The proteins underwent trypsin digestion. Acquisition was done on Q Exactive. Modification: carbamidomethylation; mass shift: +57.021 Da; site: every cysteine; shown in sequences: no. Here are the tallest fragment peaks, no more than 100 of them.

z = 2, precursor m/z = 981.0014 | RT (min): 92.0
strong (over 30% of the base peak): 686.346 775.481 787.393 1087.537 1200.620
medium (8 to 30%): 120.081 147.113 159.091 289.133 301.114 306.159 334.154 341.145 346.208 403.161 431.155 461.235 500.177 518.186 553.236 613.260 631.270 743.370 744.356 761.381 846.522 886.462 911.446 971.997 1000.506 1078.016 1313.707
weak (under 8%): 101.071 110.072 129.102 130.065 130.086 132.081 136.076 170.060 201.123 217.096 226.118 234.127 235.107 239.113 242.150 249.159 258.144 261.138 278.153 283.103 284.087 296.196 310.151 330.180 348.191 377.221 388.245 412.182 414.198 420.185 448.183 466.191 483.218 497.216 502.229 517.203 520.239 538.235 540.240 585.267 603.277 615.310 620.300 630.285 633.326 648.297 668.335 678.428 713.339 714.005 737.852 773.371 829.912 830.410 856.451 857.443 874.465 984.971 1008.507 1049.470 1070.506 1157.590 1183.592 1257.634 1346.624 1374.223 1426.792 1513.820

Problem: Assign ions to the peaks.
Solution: 147.11 = y1 | 346.21 = y3 | 461.24 = y4 | 686.35 = y6 | 787.39 = y7 | 886.46 = y8 | 1000.51 = y9 | 1087.54 = y10 | 1200.62 = y11 | 1313.71 = y12 | 1426.79 = y13 | 1513.82 = y14 | 301.11 = b3 | 448.18 = b4 | 648.30 = b6 | 761.38 = b7 | 874.47 = b8 | 129.10 = y1-H2O | 130.09 = y1-NH3 | 258.14 = y2-NH3 | 668.34 = y6-H2O | 1070.51 = y10-NH3 | 1183.59 = y11-NH3 | 283.10 = b3-H2O | 284.09 = b3-NH3 | 431.16 = b4-NH3 | 517.20 = b5-H2O | 518.19 = b5-NH3 | 630.29 = b6-H2O | 631.27 = b6-NH3 | 743.37 = b7-H2O | 744.36 = b7-NH3 | 856.45 = b8-H2O | 857.44 = b8-NH3 | 1157.59 = b11-NH3 | 1257.63 = b12-H2O | 101.07 = a1 | 420.19 = a4 | 620.30 = a6 | 972.00 = precursor-H2O²⁺ | 201.12 = int. SL | 217.10 = int. FS-H2O | 226.12 = int. PQ | 235.11 = int. FS | 330.18 = int. FSL-H2O | 341.15 = int. PQD | 348.19 = int. FSL | 412.18 = int. PQDA | 540.24 = int. PQDAQ | 120.08 = imm. F

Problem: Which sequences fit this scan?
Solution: QGDFSLLLSNVTPQDAQK
Confidence: 0.99

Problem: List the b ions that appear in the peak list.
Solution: b3, b4, b6, b7 and b8.

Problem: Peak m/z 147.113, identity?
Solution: The identity of the m/z 147.113 peak is y1: the last residue (K), charge 1+.

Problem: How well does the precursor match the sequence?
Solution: m/z (calc) = 981.0024; error = -1.0 ppm.

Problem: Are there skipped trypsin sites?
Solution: The peptide contains none.